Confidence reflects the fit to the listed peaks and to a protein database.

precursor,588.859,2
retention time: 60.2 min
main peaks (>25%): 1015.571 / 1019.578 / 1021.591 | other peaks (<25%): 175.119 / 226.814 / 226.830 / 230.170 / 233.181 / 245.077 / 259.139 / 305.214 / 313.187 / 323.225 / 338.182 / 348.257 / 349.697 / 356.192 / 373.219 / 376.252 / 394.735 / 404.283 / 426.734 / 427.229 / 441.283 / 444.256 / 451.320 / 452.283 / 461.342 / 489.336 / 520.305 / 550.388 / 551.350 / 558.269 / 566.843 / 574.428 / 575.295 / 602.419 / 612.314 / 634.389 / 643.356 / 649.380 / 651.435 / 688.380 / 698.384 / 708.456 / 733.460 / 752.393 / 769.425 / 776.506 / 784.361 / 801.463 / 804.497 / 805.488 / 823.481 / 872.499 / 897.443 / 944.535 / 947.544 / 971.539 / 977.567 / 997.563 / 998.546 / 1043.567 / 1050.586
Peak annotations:
175.119 → y(1)
259.139 → y(2)-NH3
305.214 → tag ion
348.257 → a(1)
356.192 → y(3)-NH3
373.219 → y(3)
376.252 → b(1)
427.229 → y(4)-NH3
444.256 → y(4)
461.342 → a(2)
489.336 → b(2)
558.269 → y(5)-NH3
574.428 → a(3)
575.295 → y(5)
602.419 → b(3)
688.380 → y(6)
733.460 → b(4)
776.506 → a(5)
801.463 → y(7)
804.497 → b(5)
Best candidate: (+304.21)-ALIMAPTR (firm)
Elemental formula: C46[13C]7H94N12[15N]2O13S
Theoretical neutral mass: 1175.7021 Da
Intensity explained: 30%
Backbone bonds with an ion: 6 of 7
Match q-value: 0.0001
Residues whose order the peaks leave open: P6-T7

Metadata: The proteins had been digested by trypsin. Acquired on Orbitrap Fusion Lumos.